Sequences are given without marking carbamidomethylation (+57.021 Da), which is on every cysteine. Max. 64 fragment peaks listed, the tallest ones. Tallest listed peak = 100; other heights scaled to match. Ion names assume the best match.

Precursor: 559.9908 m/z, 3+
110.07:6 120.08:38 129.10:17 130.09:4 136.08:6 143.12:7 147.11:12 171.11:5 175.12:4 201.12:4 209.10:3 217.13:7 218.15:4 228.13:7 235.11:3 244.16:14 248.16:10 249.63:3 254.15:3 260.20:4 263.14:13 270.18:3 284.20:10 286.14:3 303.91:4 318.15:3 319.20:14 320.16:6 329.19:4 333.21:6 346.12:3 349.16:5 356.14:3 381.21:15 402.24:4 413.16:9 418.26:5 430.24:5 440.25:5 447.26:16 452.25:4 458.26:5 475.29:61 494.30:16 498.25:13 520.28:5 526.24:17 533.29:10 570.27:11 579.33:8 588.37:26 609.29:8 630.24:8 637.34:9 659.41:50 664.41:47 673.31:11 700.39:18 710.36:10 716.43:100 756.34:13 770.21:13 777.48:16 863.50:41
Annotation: 120.08 imm F, 129.10 y1-H2O, 130.09 y1-NH3, 147.11 y1, 270.18 internal-GVI, 333.21 y3, 447.26 y4, 659.41 y6, 716.43 y7, 863.50 y8
Best hit: LKELFSPFGVINSVK
Certainty: 0.90
Mods: none
Elemental formula: C80H128N18O21
Mass error: +0.3 ppm
Share of listed intensity explained: 35%
Backbone bonds with an ion: 6 of 14
Measured neutral mass: 1676.951 Da
Order taken from the database: L1-P7, V10-I11, S13-V14
Likely co-fragmented peptide: AHM(+15.99)GIFTELGILYAK (3+, m/z 560.63): 209.10 b2, 218.15 y2, 356.14 b3, 381.21 y3, 413.16 b4, 494.30 y4, 526.24 b5, 664.41 y6, 673.31 b6, 777.48 y7

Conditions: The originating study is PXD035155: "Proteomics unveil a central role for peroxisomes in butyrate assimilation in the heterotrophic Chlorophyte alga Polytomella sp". Sample: Polytomella sp. SAG 198.80. Enzyme used for proteolysis: trypsin. Measured on Q Exactive HF.